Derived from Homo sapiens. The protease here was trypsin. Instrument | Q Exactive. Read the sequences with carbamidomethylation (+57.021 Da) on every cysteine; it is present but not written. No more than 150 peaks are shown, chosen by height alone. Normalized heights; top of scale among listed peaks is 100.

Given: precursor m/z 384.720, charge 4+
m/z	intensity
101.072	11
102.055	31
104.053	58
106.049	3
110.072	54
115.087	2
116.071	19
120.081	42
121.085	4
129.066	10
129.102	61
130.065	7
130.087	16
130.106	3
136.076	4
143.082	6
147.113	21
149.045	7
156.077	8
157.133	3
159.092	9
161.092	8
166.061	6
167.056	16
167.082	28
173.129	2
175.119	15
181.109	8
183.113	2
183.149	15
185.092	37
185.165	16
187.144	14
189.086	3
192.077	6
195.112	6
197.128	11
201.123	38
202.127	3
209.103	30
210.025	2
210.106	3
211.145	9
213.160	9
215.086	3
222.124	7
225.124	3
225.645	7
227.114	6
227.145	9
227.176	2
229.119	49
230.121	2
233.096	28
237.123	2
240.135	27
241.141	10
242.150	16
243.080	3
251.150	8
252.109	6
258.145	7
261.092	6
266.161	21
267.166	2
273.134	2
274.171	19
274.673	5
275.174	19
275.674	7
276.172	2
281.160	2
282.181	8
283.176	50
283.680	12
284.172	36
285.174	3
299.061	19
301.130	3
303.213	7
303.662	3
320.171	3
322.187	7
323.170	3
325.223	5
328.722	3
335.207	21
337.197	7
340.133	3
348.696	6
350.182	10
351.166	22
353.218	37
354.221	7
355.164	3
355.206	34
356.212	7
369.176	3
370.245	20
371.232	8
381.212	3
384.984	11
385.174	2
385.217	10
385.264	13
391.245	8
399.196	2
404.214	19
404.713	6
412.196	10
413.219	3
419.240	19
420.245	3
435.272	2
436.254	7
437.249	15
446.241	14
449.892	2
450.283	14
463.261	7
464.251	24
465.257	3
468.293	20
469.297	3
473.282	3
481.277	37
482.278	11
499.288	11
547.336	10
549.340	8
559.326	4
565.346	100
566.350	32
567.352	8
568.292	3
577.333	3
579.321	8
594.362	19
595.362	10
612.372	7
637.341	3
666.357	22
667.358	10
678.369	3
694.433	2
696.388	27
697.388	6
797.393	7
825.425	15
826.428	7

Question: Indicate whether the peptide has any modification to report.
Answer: No, nothing to report.

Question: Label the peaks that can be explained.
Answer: y1 147.11 | y2 284.17 | y3 355.21 | y4 468.29 | y5 565.35 | y5^2 283.18 | y6 696.39 | y6^2 348.70 | y7 825.43 | y7^2 413.22 | b2 258.15 | b3 371.23 | b4 499.29 | b5 612.37 | y1-18 129.10 | y1-17 130.09 | y2-18 266.16 | y3-18 337.20 | y4-18 450.28 | y7-18^2 404.21 | b2-18 240.14 | b3-18 353.22 | b4-18 481.28 | b5-18 594.36 | a1 102.06 | internal PLA 282.18 | internal LAH 322.19 | internal KLQ 370.25 | internal PLAH 419.24 | immonium Q 101.07 | immonium M 104.05 | immonium H 110.07 | y1-18 13C 130.11 | b2-18 13C 241.14 | y2-18 13C 267.17 | y5^2 13C 283.68 | y2 13C 285.17 | b3-18 13C 354.22 | y3 13C 356.21 | y7-18^2 13C 404.71 | internal PLAH 13C 420.25 | y4 13C 469.30 | b4-18 13C 482.28 | y5 13C 566.35 | y5 13C2 567.35 | b5-18 13C 595.36 | y6 13C 697.39 | y7 13C 826.43

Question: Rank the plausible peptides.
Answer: EKLQIVEMPLAHK
Est. probability: 99%

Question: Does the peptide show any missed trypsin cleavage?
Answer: 1 missed: after K2.

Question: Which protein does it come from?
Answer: Serpin H1 (SERPINH1, P50454), residues 251 to 263.

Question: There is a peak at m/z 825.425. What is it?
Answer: The peak at m/z 825.425 comes from y7, that is, the last 7 residues (EMPLAHK), charge 1+.

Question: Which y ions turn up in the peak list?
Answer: y1, y2, y3, y4, y5, y6 and y7.